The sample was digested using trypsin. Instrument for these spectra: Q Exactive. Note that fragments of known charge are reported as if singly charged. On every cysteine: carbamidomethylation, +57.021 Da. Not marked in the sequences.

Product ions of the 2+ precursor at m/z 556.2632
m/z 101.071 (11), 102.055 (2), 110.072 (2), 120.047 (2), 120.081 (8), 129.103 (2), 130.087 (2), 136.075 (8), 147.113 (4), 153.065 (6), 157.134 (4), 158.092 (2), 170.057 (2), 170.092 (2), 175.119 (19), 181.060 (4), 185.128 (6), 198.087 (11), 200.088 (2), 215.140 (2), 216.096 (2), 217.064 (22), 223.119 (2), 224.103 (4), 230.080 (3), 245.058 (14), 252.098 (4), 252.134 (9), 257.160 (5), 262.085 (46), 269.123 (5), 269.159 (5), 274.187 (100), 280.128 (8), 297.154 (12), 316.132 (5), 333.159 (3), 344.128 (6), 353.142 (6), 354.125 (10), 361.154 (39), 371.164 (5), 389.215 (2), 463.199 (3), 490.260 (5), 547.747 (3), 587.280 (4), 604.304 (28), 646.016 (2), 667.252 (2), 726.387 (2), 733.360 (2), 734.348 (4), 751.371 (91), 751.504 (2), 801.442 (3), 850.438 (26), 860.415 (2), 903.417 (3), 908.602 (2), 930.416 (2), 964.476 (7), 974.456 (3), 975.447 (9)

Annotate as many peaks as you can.
175.119 y1 +R, 274.187 y2 +V, 389.215 y3 +D, 490.260 y4 +T, 604.304 y5 +N, 751.371 y6 +F, 850.438 y7 +V, 964.476 y8 +N, 262.085 b2 +M[Oxidation]N, 361.154 b3 +V, 158.092 y1-NH3, 257.160 y2-NH3, 587.280 y5-NH3, 733.360 y6-H2O, 734.348 y6-NH3, 198.087 b2-CH4SO, 245.058 b2-NH3, 297.154 b3-CH4SO, 344.128 b3-NH3, 120.047 a1, 333.159 a3, 547.747 parent-NH3++, 216.096 int(NT), 120.081 F immonium

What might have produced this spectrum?
M[Oxidation]NVFNTDVR (firm, 99%)